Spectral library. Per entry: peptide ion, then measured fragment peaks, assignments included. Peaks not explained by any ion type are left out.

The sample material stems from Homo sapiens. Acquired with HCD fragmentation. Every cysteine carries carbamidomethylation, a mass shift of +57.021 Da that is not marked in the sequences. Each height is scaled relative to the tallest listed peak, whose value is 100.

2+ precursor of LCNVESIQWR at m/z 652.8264
	101.071 9 = imm Q
	102.056 3 = imm E
	133.043 14 = imm C(cam)
	158.094 5 = y1-NH3
	159.092 2 = imm W
	175.119 21 = y1
	186.124 9 = int. NV-CO
	214.119 6 = int. NV
	246.127 15 = a2
	247.084 2 = int. CN-CO
	274.122 55 = b2
	275.080 18 = int. CN
	344.173 3 = y2-NH3
	361.199 12 = y2
	374.150 10 = int. CNV
	388.165 24 = b3
	472.236 6 = y3-NH3
	489.256 17 = y3
	587.763 2 = y9-NH3^2
	602.342 12 = y4
	689.374 52 = y5
	800.400 6 = y6-H2O
	801.402 6 = y6-H2O iso1
	818.416 85 = y6
	917.485 35 = y7
	1014.510 12 = y8-NH3
	1031.527 100 = y8
	1191.556 7 = y9
ID confidence: 0.99